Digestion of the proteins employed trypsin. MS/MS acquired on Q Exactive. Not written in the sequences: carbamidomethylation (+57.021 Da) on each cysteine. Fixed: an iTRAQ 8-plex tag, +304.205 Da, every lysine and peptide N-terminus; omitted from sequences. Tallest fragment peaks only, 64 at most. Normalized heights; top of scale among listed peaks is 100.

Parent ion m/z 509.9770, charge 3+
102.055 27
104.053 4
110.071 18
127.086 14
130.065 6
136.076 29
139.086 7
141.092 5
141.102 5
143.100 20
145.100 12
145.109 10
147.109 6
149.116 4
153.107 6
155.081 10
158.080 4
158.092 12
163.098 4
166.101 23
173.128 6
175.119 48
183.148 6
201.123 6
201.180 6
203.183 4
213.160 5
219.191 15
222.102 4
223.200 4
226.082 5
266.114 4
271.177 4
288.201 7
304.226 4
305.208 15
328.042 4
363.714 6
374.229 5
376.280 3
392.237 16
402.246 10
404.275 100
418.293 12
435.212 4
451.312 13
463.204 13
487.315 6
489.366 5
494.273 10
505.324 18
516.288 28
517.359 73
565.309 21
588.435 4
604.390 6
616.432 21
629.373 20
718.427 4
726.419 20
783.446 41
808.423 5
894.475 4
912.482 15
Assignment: VLVEGPLNNLR, probability 0.99
Modifications: only the fixed ones
Mass error: +0.3 ppm
Matched intensity: 56%
Backbone bonds with an ion: 10 of 10
Measured neutral mass: 1526.909 Da
Order taken from the database: none
Matched peaks: 175.119 is y1, 288.201 is y2, 402.246 is y3, 516.288 is y4, 629.373 is y5, 726.419 is y6, 363.714 is y6^2+, 783.446 is y7, 912.482 is y8, 404.275 is b1, 517.359 is b2, 616.432 is b3, 158.092 is y1-17, 271.177 is y2-17, 894.475 is y8-18, 376.280 is a1, 489.366 is a2, 588.435 is a3, 127.086 is internal GP-28, 155.081 is internal GP, 213.160 is internal LV, 102.055 is E immonium